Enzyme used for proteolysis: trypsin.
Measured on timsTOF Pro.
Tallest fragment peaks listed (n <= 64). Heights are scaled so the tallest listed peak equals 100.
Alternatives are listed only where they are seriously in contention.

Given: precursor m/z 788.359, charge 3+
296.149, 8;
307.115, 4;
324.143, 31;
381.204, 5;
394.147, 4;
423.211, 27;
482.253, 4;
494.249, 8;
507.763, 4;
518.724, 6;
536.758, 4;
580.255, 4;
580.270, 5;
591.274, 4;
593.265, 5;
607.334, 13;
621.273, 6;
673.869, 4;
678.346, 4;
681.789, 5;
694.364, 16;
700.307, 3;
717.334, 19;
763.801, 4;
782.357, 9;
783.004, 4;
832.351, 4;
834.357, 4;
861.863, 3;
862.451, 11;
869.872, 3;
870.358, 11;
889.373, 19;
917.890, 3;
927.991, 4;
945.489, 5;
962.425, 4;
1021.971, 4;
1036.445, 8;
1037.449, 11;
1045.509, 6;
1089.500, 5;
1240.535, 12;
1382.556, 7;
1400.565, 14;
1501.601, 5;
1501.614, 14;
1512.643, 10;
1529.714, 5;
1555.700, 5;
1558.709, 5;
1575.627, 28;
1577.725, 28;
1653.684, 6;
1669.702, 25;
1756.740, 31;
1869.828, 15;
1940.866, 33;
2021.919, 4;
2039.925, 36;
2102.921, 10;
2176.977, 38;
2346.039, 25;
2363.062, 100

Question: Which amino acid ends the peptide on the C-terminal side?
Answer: K (lysine).

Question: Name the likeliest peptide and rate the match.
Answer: WHVAISPATC(+57.02)GFFGDHGFDNK, 99%

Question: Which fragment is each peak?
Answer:
2363.062: prec
2176.977: y20
2039.925: y19
1940.866: y18
324.143: b2
1756.740: y16
423.211: b3
1669.702: y15
889.373: y8
717.334: y6
694.364: b6
1869.828: y17
1400.565: y12
1501.614: y13
607.334: b5
1240.535: y11
862.451: b8
870.358: y16-NH3 2+
2102.921: b19
782.357: prec-H2O 3+
494.249: b4
296.149: a2
1036.445: y9
1382.556: y12-H2O
518.724: y9 2+
580.270: y5
945.489: b9-H2O
2021.919: y19-H2O
832.351: y7
482.253: b9 2+
962.425: y18-NH3 2+
869.872: y16-H2O 2+
700.307: y6-NH3